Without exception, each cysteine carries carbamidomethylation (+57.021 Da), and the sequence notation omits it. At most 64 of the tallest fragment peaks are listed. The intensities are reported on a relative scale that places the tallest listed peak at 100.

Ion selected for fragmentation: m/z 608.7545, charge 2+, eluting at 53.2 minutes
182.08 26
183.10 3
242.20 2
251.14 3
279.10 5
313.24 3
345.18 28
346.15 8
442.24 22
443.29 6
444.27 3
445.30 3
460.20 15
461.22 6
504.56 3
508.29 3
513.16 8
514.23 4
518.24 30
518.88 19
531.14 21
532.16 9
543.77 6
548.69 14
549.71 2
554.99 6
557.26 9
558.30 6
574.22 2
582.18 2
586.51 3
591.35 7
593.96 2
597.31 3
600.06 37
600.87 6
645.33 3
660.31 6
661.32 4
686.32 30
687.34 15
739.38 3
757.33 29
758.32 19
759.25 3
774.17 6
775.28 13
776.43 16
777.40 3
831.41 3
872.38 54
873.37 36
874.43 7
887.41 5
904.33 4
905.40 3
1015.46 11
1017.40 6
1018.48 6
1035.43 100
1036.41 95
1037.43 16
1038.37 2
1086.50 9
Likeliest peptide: LQAEDEADYY
Certainty: very high
Elemental formula: C53H73N11O22; Calculated mass: 1215.4932 Da; Precursor error: +1.1 ppm; Explained intensity: 59%; Specificity: one end was not made by the enzyme; Order taken from the database: L1-Q2
Marked peaks:
182.08  y1
345.18  y2
460.20  y3
531.14  y4
660.31  y5
775.28  y6
904.33  y7
242.20  b2
313.24  b3
442.24  b4
557.26  b5
686.32  b6
757.33  b7
872.38  b8
1035.43  b9
513.16  y4-H2O
739.38  b7-H2O
1017.40  b9-H2O
1018.48  b9-NH3
600.06  prec-H2O 2+
443.29  b4 iso1
461.22  y3 iso1
532.16  y4 iso1
687.34  b6 iso1
873.37  b8 iso1

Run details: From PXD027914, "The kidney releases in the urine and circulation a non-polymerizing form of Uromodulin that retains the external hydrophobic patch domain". Source species: Homo sapiens. Recorded for this sample: method: Orbitrap Fusion Lumos, chymotrypsin digest, CID. The proteins underwent chymotrypsin digestion. How were the ions fragmented? By CID. Fragment tolerance: 0.5 m/z.